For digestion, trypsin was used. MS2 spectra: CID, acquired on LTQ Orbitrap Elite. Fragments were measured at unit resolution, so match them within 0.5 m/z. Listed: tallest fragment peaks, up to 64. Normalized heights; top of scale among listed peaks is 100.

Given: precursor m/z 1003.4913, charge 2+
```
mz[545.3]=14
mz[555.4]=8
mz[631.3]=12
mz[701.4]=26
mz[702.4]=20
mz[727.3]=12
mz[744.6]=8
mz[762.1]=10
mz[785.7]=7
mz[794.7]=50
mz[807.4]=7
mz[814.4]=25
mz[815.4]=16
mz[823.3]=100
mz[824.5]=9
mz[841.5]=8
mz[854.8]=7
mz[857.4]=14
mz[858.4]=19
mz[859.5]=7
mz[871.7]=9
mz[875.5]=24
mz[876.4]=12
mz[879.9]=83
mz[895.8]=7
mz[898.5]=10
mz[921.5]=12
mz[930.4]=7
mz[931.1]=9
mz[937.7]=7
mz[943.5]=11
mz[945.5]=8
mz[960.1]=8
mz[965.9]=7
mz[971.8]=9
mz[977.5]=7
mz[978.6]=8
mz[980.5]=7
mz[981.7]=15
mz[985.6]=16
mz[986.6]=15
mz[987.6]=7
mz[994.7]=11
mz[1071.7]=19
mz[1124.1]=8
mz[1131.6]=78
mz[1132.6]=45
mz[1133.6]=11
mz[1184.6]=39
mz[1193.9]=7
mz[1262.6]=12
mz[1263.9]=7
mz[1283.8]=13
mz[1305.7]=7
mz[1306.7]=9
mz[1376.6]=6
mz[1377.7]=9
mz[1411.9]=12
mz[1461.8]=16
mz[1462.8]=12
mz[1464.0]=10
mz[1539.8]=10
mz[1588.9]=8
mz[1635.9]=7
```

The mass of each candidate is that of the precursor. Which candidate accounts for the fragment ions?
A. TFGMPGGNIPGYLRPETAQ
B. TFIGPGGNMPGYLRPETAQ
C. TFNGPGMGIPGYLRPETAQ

B. Matched b and y ions stand at 12 for A, 16 for B and 11 for C.

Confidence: very high, 99%
Peak labels: y5+ (545.3); b6-H2O+ (555.4); y6+ (701.4); b8-NH3+ (727.3); y15++ (794.7); y7+ (814.4); y7+ M+1 (815.4); y16++ (823.3); b9-H2O+ (857.4); b9-NH3+ (858.4); b9-NH3+ M+1 (859.5); b9+ (875.5); b9+ M+1 (876.4); y17++ (879.9); y8+ (977.5); precursor-H2O++ (994.7); y10+ (1131.6); y10+ M+1 (1132.6); y11+ (1262.6); b13+ (1305.7); y12+ (1376.6); b14+ (1461.8); b14+ M+1 (1462.8)